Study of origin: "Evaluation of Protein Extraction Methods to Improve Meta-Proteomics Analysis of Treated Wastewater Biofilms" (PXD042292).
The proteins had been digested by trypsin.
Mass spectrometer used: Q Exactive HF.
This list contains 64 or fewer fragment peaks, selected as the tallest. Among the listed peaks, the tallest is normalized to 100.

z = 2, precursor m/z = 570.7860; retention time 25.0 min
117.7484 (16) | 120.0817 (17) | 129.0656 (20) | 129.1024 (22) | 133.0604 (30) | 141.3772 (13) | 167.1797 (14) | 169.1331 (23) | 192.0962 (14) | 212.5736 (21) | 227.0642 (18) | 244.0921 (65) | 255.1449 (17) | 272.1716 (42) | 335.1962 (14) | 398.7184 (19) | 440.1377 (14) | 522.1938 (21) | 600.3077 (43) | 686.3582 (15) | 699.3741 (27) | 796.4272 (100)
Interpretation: DQTPVAQEPR [probable]
Modifications: none
Chemical formula: C47H77N15O18
Theoretical neutral mass: 1139.5571 Da
Error: +0.3 ppm
Intensity explained: 56%
Backbone bonds with an ion: 5 of 9
Protein's organism: Acinetobacter junii
Observed mass: 1139.557 Da
Annotation: [(227.0642, "b2-NH3"), (244.0921, "b2"), (255.1449, "y2-NH3"), (272.1716, "y2"), (398.7184, "y7 2+"), (600.3077, "y5"), (699.3741, "y6"), (796.4272, "y7")]